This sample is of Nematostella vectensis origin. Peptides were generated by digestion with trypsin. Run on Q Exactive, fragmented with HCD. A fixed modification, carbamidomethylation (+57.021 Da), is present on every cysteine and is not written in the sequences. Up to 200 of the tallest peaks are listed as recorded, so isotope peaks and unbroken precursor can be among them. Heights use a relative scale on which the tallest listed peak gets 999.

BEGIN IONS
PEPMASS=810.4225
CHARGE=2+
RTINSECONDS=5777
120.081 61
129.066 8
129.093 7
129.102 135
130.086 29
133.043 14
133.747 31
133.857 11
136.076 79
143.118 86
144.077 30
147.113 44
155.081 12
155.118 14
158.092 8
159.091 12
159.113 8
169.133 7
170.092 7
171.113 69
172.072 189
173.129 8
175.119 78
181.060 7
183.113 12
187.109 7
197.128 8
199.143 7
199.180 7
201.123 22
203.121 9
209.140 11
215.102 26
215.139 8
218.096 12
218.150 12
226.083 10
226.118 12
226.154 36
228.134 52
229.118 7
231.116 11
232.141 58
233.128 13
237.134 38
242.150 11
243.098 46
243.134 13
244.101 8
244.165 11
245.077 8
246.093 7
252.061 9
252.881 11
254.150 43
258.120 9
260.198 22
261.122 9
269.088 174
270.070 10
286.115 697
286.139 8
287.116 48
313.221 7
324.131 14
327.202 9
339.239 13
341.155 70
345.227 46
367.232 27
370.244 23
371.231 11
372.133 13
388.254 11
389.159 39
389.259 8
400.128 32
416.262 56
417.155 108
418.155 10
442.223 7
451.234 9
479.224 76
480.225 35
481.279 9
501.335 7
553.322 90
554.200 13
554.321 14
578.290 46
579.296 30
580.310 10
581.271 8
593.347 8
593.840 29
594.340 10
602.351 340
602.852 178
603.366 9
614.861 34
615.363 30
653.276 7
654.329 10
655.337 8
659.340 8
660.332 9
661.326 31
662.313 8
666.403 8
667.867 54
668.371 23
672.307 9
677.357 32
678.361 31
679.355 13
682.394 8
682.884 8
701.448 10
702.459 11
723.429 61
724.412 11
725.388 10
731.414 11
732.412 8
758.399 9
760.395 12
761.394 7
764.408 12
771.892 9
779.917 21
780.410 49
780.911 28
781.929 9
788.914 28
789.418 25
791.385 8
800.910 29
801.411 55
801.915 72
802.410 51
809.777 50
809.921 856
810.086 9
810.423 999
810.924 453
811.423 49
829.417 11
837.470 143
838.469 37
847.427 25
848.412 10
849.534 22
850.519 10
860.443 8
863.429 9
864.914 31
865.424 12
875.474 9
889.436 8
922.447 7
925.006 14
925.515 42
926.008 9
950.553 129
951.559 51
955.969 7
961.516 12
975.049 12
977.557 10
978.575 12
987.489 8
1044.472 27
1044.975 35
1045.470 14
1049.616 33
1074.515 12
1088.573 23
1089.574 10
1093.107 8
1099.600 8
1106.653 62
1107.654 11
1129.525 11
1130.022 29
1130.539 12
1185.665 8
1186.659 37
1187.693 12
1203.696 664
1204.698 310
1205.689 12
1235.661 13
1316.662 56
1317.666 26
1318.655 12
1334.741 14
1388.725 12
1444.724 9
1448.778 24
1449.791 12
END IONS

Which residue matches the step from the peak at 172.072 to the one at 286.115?
Gap of 114.043 observed, consistent with residue mass 114.043 for asparagine (N).

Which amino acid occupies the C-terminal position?
The residue is arginine (R).

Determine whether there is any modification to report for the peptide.
Yes. To be listed: carbamylation on the N-terminus.

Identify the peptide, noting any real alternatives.
* (+43.01)-QNMPGVINGIHALGR [0.90]

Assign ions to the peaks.
GI-CO internal 143.118
a1 144.077
PG internal 155.081
y1-NH3 158.092
GI internal 171.113
b1 172.072
y1 175.119
NM-CO internal 218.096
IN internal 228.134
y2 232.141
ALG internal 242.150
NM internal 246.093
PGV internal 254.150
a2 258.120
b2-NH3 269.088
b2 286.115
b2 iso1 287.116
VIN internal 327.202
y3 345.227
PGVI internal 367.232
a3 389.159
b3-NH3 400.128
y4 416.262
b3 417.155
b3 iso1 418.155
PGVIN internal 481.279
y5 553.322
b5-NH3 554.200
y5 iso1 554.321
y12-NH3²⁺ 593.840
y12-NH3²⁺ iso1 594.340
y12²⁺ 602.351
y12²⁺ iso1 602.852
b6-NH3 653.276
y6 666.403
y13²⁺ 667.867
y13²⁺ iso1 668.371
y7 723.429
precursor-NH3²⁺ 801.915
precursor-NH3²⁺ iso1 802.410
precursor²⁺ 810.423
precursor²⁺ iso1 810.924
precursor²⁺ iso2 811.423
y8 837.470
y8 iso1 838.469
y9 950.553
y9 iso1 951.559
y10 1049.616
y11 1106.653
y11 iso1 1107.654
y12-NH3 1186.659
y12 1203.696
y12 iso1 1204.698
y13 1334.741
b13 1388.725
y14 1448.778
y14 iso1 1449.791

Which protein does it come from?
Transgelin (NEMVEDRAFT_v1g161196, A7RPC0), residues 115 to 129.

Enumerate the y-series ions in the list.
y1, y2, y3, y4, y5, y6, y7, y8, y9, y10, y11, y12, y13 and y14.

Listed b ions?
b1, b2, b3 and b13.

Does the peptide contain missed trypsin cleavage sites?
No site was missed.